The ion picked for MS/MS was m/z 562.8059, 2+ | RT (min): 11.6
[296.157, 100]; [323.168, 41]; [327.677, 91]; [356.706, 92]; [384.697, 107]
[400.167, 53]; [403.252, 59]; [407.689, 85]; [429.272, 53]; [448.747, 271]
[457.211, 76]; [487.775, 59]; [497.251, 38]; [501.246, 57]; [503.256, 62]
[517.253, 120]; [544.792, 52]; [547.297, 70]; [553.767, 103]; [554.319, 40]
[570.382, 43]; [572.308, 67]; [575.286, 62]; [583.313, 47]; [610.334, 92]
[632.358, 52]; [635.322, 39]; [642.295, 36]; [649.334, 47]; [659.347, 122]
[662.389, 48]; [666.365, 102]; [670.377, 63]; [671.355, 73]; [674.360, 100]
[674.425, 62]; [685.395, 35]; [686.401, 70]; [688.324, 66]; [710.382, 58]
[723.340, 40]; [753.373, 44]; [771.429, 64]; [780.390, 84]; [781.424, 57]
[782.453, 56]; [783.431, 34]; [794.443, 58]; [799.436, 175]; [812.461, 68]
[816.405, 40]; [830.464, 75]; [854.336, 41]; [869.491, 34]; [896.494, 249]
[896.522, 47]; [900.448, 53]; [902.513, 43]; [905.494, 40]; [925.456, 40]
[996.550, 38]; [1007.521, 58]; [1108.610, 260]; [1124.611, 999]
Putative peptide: DLPNDGRIPK
Confidence: 0.90
Alternatives: none in contention
Mods: none | Chemical formula: C48H81N15O16 | Intensity explained: 14% | Order not fixed by the main ion series: D1-L2, D5-K10
Fragment ions: y8^2 448.75, y6 685.40, y7-H2O 781.42, y7 799.44, y8 896.49

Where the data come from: The material is from Nicotiana benthamiana. Recorded for this sample: material: leaf; treatment: TurboID-EYFP-p14 (bait); extract: streptavidin enrichment of biotinylated proteins; dose: 200 µM biotin; time: 40 h post-infiltration plus 6 h biotin; method: timsTOF Pro 2, DDA. Enzyme: trypsin.